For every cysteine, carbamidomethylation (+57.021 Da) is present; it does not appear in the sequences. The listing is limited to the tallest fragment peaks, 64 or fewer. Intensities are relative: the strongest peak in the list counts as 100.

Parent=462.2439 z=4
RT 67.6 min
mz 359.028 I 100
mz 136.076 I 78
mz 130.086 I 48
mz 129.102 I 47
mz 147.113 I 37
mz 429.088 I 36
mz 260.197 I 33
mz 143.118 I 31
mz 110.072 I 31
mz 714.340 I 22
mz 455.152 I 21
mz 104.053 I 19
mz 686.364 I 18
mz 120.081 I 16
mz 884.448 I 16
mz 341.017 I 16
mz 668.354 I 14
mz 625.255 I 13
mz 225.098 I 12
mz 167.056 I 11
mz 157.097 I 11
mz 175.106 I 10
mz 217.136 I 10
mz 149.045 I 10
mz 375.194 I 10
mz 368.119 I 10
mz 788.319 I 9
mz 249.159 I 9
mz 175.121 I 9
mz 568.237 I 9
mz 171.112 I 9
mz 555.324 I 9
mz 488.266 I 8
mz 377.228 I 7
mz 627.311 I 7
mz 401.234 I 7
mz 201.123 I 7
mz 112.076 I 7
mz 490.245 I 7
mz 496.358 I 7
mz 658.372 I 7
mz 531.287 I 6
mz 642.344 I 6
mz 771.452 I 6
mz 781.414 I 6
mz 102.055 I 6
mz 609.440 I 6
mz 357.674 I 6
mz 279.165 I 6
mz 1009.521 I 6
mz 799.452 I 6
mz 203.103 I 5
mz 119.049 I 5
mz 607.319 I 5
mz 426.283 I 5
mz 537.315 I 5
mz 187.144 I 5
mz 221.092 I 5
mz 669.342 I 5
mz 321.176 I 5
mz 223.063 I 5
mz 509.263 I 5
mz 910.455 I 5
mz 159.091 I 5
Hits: {"MLRSPTLYGISHDDLK": "99%"}
Formula: C81H132N22O25S; Precursor error: +0.6 ppm; Species: Homo sapiens; Observed mass: 1844.946 Da; Stretches of unproven order: M1-R3, P5-T6, G9-I10
Fragment ions: imm Y at 136.076, y1-NH3 at 130.086, y1-H2O at 129.102, y1 at 147.113, y2 at 260.197, internal GI-CO at 143.118, imm H at 110.072, y6 at 714.340, internal SHDD at 455.152, imm M at 104.053, b6 at 686.364, y8 at 884.448, b6-H2O at 668.354, internal SH at 225.098, a2 at 217.136, internal HDD at 368.119, internal GI at 171.112, b4 at 488.266, y5 at 627.311, b3 at 401.234, b3++ at 201.123, y4 at 490.245, a6 at 658.372, a7 at 771.452, y6++ at 357.674, b7 at 799.452, internal YG at 221.092, b6-NH3 at 669.342

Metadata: The sample is from Homo sapiens. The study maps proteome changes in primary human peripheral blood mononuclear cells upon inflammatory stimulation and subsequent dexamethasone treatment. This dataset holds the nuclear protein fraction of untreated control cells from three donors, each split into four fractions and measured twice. Recorded for this sample: material: peripheral blood mononuclear cells; treatment: untreated control; extract: nuclear proteins; method: Q Exactive LC-MS/MS. Digestion: trypsin. Fragment ions were generated by HCD.